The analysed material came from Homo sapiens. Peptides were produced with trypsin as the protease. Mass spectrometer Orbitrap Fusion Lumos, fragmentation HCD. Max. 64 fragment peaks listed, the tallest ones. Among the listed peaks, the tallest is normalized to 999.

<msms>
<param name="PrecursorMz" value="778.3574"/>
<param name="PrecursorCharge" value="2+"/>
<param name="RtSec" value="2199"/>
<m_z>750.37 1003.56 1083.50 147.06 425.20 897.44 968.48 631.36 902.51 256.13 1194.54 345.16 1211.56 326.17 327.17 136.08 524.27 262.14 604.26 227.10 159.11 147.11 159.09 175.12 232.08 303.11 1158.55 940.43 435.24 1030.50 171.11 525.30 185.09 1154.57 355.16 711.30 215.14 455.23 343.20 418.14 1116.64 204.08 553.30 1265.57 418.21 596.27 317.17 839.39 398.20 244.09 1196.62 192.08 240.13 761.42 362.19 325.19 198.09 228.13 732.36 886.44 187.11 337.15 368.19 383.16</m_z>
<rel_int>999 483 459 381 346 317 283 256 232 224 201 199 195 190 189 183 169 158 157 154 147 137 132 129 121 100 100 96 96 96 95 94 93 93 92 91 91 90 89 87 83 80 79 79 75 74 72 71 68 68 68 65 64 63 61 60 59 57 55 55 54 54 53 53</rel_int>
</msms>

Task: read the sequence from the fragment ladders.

Converting the precursor at m/z 778.3574 (2+) to neutral mass gives 1554.700 Da.

For the y series, read from the C-terminus and start from water plus a proton (19.018):
y1 147.11: +128.09 = K
y2 262.14: +115.03 = D
y3 425.20: +163.06 = Y
y4 524.27: +99.07 = V
y6 750.37: +226.10 = perhaps E + P (order unknown)
y7 897.44: +147.07 = F
y8 968.48: +71.04 = A
y9 1083.50: +115.02 = D
y10 1211.56: +128.06 = Q
Taking the last y ion from MH+ leaves 344.15 = a gap of unknown composition

b ladder, starting at 1.007 for a proton, read from the N-terminus:
b2 171.11: +170.10 = perhaps A + V, or G + L/I (order unknown)
b ion 345.16: +174.05 = a gap consistent with S + S

These singly charged ions give only part of the sequence: [170.10][174.05]QDAF[226.10]VYDK.

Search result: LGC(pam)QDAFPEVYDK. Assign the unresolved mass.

170.10 Da is LG, whose residues add up to 170.106.
174.05 Da is C(pam), whose residues add up to 174.046.
226.10 Da is PE, whose residues add up to 226.095.
Whole peptide: calculated 1554.702 Da, measured 1554.700.

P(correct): 90%
Marked peaks:
y6 750.37
y9 1083.50
y3 425.20
y7 897.44
y8 968.48
y10-NH3 1194.54
b3 345.16
y10 1211.56
internal PEV 326.17
Imm-Y 136.08
y4 524.27
y2 262.14
internal PEVYD 604.26
internal PE 227.10
y1 147.11
internal GC(pam) 232.08
internal C(pam)Q 303.11
b2 171.11
internal C(pam)QD 418.14
internal GC(pam)-CO 204.08
a3 317.17
internal QD 244.09
y6-H2O 732.36